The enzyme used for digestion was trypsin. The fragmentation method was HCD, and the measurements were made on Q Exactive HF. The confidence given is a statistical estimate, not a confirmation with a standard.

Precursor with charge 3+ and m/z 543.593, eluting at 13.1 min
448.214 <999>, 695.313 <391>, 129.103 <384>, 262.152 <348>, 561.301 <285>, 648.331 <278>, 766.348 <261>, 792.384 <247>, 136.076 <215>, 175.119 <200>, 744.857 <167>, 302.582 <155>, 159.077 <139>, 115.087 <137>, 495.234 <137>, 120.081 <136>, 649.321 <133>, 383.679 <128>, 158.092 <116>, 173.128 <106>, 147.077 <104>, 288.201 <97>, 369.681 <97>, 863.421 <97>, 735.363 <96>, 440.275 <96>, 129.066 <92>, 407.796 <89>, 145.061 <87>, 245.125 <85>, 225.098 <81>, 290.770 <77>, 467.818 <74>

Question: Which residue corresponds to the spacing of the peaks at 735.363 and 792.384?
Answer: The difference is 57.021, which corresponds to glycine (G), residue mass 57.021.

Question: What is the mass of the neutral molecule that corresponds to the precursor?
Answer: Computed: 1627.757 Da. Method: (m/z − 1.00728) × 3.

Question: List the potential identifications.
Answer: AAQHSAEAAGSSLGESR 0.99

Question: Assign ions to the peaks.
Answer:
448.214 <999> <y_4>, 695.313 <391> <b_7>, 129.103 <384> <?>, 262.152 <348> <y_2>, 561.301 <285> <y_5>, 648.331 <278> <y_6>, 766.348 <261> <b_8>, 792.384 <247> <y_8>, 136.076 <215> <?>, 175.119 <200> <y_1>, 744.857 <167> <?>, 302.582 <155> <?>, 159.077 <139> <int SA>, 115.087 <137> <a_2>, 495.234 <137> <b_5>, 120.081 <136> <?>, 649.321 <133> <?>, 383.679 <128> <b_8 2+>, 158.092 <116> <y_1-NH3>, 173.128 <106> <?>, 147.077 <104> <?>, 288.201 <97> <?>, 369.681 <97> <?>, 863.421 <97> <y_9>, 735.363 <96> <y_7>, 440.275 <96> <?>, 129.066 <92> <int AG>, 407.796 <89> <?>, 145.061 <87> <int GS>, 245.125 <85> <y_2-NH3>, 225.098 <81> <int HS>, 290.770 <77> <?>, 467.818 <74> <?>